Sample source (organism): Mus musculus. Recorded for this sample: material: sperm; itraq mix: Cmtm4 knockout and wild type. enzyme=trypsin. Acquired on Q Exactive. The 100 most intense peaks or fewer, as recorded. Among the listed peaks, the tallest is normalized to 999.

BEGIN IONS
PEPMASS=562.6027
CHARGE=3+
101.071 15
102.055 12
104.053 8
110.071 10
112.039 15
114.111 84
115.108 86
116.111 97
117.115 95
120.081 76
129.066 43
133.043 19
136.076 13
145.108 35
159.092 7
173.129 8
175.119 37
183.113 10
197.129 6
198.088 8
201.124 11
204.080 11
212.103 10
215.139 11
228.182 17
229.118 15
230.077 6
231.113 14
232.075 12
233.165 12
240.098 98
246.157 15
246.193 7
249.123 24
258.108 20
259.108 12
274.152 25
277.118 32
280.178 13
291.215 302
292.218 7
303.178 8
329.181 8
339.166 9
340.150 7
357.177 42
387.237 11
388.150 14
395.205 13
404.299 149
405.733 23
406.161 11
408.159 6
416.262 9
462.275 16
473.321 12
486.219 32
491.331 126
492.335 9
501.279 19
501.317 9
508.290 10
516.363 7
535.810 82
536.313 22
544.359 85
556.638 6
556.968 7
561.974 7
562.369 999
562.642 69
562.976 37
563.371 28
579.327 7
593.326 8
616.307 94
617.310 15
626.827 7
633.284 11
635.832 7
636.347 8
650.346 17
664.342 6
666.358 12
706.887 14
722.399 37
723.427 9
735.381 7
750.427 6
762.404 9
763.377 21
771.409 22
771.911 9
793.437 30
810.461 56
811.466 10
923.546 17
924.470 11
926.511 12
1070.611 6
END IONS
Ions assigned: [(101.071, "immonium Q"), (102.055, "a(1)"), (104.053, "immonium M"), (114.111, "tag reporter"), (115.108, "tag reporter"), (116.111, "tag reporter"), (117.115, "tag reporter"), (120.081, "immonium F"), (133.043, "immonium C(cam)"), (145.108, "cleaved tag"), (173.129, "SL-CO internal"), (183.113, "SL-H2O internal"), (201.124, "SL internal"), (204.080, "AC(+57.02)-CO internal"), (229.118, "VE internal"), (232.075, "AC(+57.02) internal"), (240.098, "b(2)-H2O"), (249.123, "EF-CO internal"), (258.108, "b(2)"), (259.108, "EF-H2O internal"), (277.118, "EF internal"), (291.215, "y(1)"), (292.218, "y(1) 13C"), (329.181, "a(3)"), (339.166, "b(3)-H2O"), (340.150, "b(3)-NH3"), (357.177, "b(3)"), (388.150, "EFE-H2O internal"), (404.299, "y(2)"), (406.161, "EFE internal"), (408.159, "FEM internal"), (473.321, "y(3)-H2O"), (486.219, "b(4)"), (491.331, "y(3)"), (492.335, "y(3) 13C"), (544.359, "y(4)-H2O"), (633.284, "b(5)"), (722.399, "y(5)"), (793.437, "y(6)"), (924.470, "y(7)")]
Matches:
#1 (+42.01)-SQVEFEMAC(+57.02)ASLK(+144.10) - secure
PTMs: acetylation on the N-terminus, carbamidomethylation on C9 and an iTRAQ 4-plex tag on K13
Elemental formula: C69[13C]3H116N17[15N]O24S2
Calculated mass: 1684.7922 Da
Error: -3.5 ppm
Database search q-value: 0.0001
Protein match: Diazepam-binding inhibitor-like 5 (Dbil5, O09035)
Protein positions: 2-14
Species: Mus musculus
Neutral mass: 1684.786 Da